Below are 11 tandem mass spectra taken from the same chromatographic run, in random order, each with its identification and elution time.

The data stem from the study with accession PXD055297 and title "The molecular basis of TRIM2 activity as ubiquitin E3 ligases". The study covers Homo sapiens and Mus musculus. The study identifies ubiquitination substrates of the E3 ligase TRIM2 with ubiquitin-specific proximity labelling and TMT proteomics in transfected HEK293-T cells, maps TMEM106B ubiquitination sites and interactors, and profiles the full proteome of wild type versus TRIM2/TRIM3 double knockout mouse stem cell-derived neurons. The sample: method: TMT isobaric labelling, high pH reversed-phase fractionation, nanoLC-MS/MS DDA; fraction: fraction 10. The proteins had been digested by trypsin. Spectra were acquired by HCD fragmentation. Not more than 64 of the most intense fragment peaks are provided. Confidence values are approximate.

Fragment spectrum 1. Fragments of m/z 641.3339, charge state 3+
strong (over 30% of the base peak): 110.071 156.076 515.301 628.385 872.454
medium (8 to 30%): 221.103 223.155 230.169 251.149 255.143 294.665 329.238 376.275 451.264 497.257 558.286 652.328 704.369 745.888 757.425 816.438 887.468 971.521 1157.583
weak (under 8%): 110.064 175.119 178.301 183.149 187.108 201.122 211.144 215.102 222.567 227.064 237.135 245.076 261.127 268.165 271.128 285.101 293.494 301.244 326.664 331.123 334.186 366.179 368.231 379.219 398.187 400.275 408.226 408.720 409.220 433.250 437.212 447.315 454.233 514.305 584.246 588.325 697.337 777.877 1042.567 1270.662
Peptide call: (+229.16)-VADLEDVADIHM(+15.99)LVH
Match confidence: 0.99
Matched peaks: y1 156.076, y2 255.143, y3 368.231, y5 652.328, y5++ 326.664, b1 329.238, b2 400.275, b3 515.301, b4 628.385, b5 757.425, b6 872.454, b7 971.521, b8 1042.567, b9 1157.583, b10 1270.662, b11++ 704.369, b12++ 777.877, y2-H2O 237.135, y4-CH4SO 451.264, y5-CH4SO 588.325, y5-CH4SO++ 294.665, y7-CH4SO 816.438, y8-CH4SO 887.468, a1 301.244, internal DV-CO 187.108, internal DV 215.102, internal IH-CO 223.155, internal ED-H2O 227.064, internal ED 245.076, internal IH 251.149, internal M(+15.99)L 261.127, internal HM(+15.99) 285.101, internal DIH 366.179, internal IHM(+15.99) 398.187, internal ADIH 437.212, H immonium 110.071, tag ion 230.169
tR = 79.1 min

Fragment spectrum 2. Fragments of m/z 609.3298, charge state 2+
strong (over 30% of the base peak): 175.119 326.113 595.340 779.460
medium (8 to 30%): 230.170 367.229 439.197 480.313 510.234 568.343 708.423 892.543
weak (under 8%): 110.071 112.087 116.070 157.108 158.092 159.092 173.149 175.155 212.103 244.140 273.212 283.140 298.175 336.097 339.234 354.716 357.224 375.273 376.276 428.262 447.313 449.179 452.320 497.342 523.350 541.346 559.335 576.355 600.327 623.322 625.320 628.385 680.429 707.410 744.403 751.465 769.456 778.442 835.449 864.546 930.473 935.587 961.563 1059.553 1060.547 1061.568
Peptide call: (+229.16)-HLDLALC(+47.98)R
Match confidence: 0.90
Matched peaks: y1 175.119, y2 326.113, y3 439.197, y4 510.234, y5 623.322, b1 367.229, b2 480.313, b3 595.340, b4 708.423, b4++ 354.716, b5 779.460, b6 892.543, y1-H2O 157.108, y1-NH3 158.092, a1 339.234, a2 452.320, a4 680.429, a5 751.465, a6 864.546, prec-H2O++ 600.327, H immonium 110.071, R-NH3 immonium 112.087, tag ion 230.170
tR = 52.8 min

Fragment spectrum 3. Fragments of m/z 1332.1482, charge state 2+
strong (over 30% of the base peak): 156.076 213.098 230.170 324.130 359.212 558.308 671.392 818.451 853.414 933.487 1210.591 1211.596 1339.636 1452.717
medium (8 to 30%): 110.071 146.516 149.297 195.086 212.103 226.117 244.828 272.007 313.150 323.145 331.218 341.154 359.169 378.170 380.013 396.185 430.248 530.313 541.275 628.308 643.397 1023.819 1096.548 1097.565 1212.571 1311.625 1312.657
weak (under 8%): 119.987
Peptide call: (+229.16)-EAQIFDYNEIPNFPQSTVQGH
Match confidence: 0.99
Matched peaks: y1 156.076, y2 213.098, y3 341.154, y5 541.275, y6 628.308, y8 853.414, b1 359.212, b2 430.248, b3 558.308, b4 671.392, b5 818.451, b6 933.487, b7 1096.548, b8 1210.591, b9 1339.636, b10 1452.717, y2-H2O 195.086, y3-H2O 323.145, y3-NH3 324.130, a1 331.218, a3 530.313, a4 643.397, internal PN 212.103, internal PQ 226.117, internal PQS 313.150, internal PNF 359.169, H immonium 110.071, tag ion 230.170, b8 M+1 1211.596
tR = 83.8 min

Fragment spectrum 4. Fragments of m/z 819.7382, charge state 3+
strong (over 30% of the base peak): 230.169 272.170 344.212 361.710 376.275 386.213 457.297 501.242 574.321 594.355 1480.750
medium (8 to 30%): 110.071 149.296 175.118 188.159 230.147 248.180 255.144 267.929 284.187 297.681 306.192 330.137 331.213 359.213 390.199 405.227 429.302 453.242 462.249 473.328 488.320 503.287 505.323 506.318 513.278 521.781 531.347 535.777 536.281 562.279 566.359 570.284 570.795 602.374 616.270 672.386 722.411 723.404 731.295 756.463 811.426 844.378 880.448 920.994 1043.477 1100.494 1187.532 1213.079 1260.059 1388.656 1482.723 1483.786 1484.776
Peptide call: (+229.16)-NLHQSNFSLSGAQIDDN(+0.98)NPR
Match confidence: 0.95
Matched peaks: y1 175.118, y2 272.170, y3 386.213, y4 501.242, y5 616.270, y6 731.295, y7 844.378, y9 1043.477, y10 1100.494, y11 1187.532, b1 344.212, b2 457.297, b3 594.355, b3++ 297.681, b4 722.411, b4++ 361.710, b5++ 405.227, b6++ 462.249, b7++ 535.777, y2-NH3 255.144, b6-H2O++ 453.242, a2 429.302, a3 566.359, H immonium 110.071, tag ion 230.169, b7++ M+1 536.281
tR = 50.6 min

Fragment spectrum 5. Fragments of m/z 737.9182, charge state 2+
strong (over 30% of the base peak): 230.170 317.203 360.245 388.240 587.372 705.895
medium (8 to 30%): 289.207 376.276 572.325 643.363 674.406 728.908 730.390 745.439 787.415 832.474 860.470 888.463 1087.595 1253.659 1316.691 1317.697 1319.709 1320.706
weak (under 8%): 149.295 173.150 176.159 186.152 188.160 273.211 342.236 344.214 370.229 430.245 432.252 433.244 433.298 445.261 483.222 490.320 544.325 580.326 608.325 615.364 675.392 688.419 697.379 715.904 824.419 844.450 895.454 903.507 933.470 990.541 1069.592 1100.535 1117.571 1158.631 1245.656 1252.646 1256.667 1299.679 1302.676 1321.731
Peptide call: (+229.16)-SAPSASGTPNK(+229.16)
Match confidence: 0.99
Matched peaks: y1 376.276, y2 490.320, y3 587.372, y4 688.419, y5 745.439, y6 832.474, y7 903.507, y8 990.541, y9 1087.595, y10 1158.631, b1 317.203, b2 388.240, b4 572.325, b5 643.363, b6 730.390, b7 787.415, b8 888.463, y9-H2O 1069.592, b2-H2O 370.229, a1 289.207, a2 360.245, a4 544.325, a5 615.364, a8 860.470, prec-H2O++ 728.908, tag ion 230.170
tR = 21.2 min

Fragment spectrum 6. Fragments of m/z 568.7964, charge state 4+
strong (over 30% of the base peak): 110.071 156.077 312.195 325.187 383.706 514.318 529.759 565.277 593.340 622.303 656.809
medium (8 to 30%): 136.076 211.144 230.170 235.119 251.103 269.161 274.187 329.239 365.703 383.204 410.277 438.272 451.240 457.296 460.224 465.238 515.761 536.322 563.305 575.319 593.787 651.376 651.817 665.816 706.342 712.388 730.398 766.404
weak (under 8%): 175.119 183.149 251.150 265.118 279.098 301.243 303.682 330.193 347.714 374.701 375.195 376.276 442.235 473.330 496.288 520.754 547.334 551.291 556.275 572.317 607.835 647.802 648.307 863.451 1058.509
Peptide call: (+229.16)-VQGHDYEAGGSVIHPLNLH
Match confidence: 0.99
Matched peaks: y1 156.077, y2 269.161, y3 383.204, y4 496.288, y5 593.340, y6 730.398, y6++ 365.703, y11++ 572.317, y12++ 607.835, b1 329.239, b2 457.296, b3 514.318, b4 651.376, b5 766.404, b5++ 383.706, b6++ 465.238, b7 1058.509, b7++ 529.759, b8++ 565.277, b9++ 593.787, b10++ 622.303, b11++ 665.816, y2-H2O 251.150, b5-H2O++ 374.701, b5-NH3++ 375.195, b7-H2O++ 520.754, b8-H2O++ 556.275, b11-H2O++ 656.809, b12-H2O++ 706.342, a1 301.243, internal PL-CO 183.149, internal PL 211.144, internal HP 235.119, internal DY-CO 251.103, internal DY 279.098, internal PLN 325.187, internal PLNL 438.272, H immonium 110.071, Y immonium 136.076, tag ion 230.170
tR = 51.2 min

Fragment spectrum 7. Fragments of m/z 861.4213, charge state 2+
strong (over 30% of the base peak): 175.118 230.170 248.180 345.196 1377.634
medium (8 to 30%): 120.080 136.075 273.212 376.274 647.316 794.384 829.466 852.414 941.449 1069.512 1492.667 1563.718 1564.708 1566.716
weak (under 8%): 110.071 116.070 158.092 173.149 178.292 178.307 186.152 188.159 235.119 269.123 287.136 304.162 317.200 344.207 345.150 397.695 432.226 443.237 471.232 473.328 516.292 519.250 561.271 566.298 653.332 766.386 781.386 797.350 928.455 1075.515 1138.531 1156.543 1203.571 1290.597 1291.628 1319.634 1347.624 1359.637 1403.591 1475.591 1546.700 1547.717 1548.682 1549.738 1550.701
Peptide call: (+229.16)-N(+0.98)SSQFFQSYVER
Match confidence: 0.99
Matched peaks: y1 175.118, y2 304.162, y4 566.298, y5 653.332, y6 781.386, y7 928.455, y8 1075.515, y9 1203.571, y10 1290.597, y11 1377.634, b1 345.196, b2 432.226, b4 647.316, b5 794.384, b6 941.449, b7 1069.512, b8 1156.543, b11 1547.717, y1-NH3 158.092, y2-NH3 287.136, y11-H2O 1359.637, b8-H2O 1138.531, a1 317.200, a5 766.386, prec-H2O++ 852.414, F immonium 120.080, Y immonium 136.075, tag ion 230.170
tR = 64.8 min

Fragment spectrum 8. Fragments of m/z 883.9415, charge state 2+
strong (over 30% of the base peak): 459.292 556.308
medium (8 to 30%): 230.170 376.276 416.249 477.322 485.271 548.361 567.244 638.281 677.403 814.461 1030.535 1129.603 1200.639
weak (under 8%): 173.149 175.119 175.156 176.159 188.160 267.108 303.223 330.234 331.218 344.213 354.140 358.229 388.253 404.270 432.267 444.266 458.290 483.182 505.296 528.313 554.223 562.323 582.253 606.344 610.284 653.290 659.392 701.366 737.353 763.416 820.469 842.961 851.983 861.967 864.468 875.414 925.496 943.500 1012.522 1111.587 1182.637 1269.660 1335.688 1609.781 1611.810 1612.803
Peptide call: (+229.16)-WC(+47.98)AVSEHEATK(+229.16)
Match confidence: 0.90
Matched peaks: y1 376.276, y2 477.322, y3 548.361, y4 677.403, y5 814.461, y6 943.500, y7 1030.535, y8 1129.603, y9 1200.639, b1 416.249, b2 567.244, b3 638.281, b4 737.353, y4-H2O 659.392, y6-H2O 925.496, y7-H2O 1012.522, y8-H2O 1111.587, y9-H2O 1182.637, a1 388.253, a3 610.284, internal EH 267.108, internal SEH 354.140, internal SEHE 483.182, tag ion 230.170
tR = 51.7 min

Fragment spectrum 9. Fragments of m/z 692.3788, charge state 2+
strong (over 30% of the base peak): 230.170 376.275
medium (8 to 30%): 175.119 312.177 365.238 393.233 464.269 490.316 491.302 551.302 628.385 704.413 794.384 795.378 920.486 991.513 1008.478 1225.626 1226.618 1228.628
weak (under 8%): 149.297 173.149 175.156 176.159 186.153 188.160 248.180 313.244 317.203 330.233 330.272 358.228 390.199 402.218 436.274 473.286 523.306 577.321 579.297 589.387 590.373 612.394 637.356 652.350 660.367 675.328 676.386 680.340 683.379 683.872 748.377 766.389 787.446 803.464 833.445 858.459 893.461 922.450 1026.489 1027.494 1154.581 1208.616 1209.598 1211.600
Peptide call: (+229.16)-YASENVN(+0.98)K(+229.16)
Match confidence: 0.98
Matched peaks: y1 376.275, y2 491.302, y3 590.373, y4 704.413, y5 833.445, y6 920.486, y7 991.513, b1 393.233, b2 464.269, b3 551.302, b4 680.340, b5 794.384, b6 893.461, b7 1008.478, a1 365.238, a2 436.274, a3 523.306, a4 652.350, a5 766.389, prec-H2O++ 683.379, prec-NH3++ 683.872, tag ion 230.170
tR = 29.7 min

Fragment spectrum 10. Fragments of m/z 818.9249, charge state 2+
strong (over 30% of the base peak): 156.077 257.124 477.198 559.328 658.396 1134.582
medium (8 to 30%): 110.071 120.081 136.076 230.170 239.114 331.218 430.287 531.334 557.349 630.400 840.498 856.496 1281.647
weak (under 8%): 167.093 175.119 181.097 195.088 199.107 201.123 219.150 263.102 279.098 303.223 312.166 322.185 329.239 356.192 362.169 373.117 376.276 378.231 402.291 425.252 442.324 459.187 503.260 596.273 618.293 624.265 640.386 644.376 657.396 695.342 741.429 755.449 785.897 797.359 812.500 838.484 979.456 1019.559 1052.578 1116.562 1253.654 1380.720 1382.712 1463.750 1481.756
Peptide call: (+229.16)-TVEVPTYDFVTH
Match confidence: 0.99
Matched peaks: y1 156.077, y2 257.124, y3 356.192, y4 503.260, y5 618.293, y8 979.456, b1 331.218, b2 430.287, b3 559.328, b4 658.396, b5 755.449, b6 856.496, b7 1019.559, b8 1134.582, b9 1281.647, b10 1380.720, y2-H2O 239.114, b4-H2O 640.386, b6-H2O 838.484, b11-H2O 1463.750, a1 303.223, a2 402.291, a3 531.334, a4 630.400, a9 1253.654, internal PT-H2O 181.097, internal PT 199.107, internal VT 201.123, internal DF 263.102, internal YD 279.098, internal PTY 362.169, internal PTYD 477.198, internal PTYDF 624.265, H immonium 110.071, F immonium 120.081, Y immonium 136.076, tag ion 230.170
tR = 68.5 min

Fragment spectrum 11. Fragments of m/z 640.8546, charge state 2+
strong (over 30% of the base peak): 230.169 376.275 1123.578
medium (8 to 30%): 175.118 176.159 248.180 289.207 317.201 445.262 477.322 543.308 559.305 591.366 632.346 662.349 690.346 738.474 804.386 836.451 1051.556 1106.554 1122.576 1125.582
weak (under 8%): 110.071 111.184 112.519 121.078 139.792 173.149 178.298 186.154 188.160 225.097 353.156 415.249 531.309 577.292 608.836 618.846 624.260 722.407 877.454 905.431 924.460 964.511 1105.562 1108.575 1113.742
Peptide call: (+229.16)-SQNMNTK(+229.16)
Match confidence: 0.99
Matched peaks: y1 376.275, y2 477.322, y3 591.366, y4 722.407, y5 836.451, y6 964.511, b1 317.201, b2 445.262, b3 559.305, b4 690.346, b5 804.386, b6 905.431, a1 289.207, a3 531.309, a4 662.349, prec-NH3++ 632.346, tag ion 230.169
tR = 19.5 min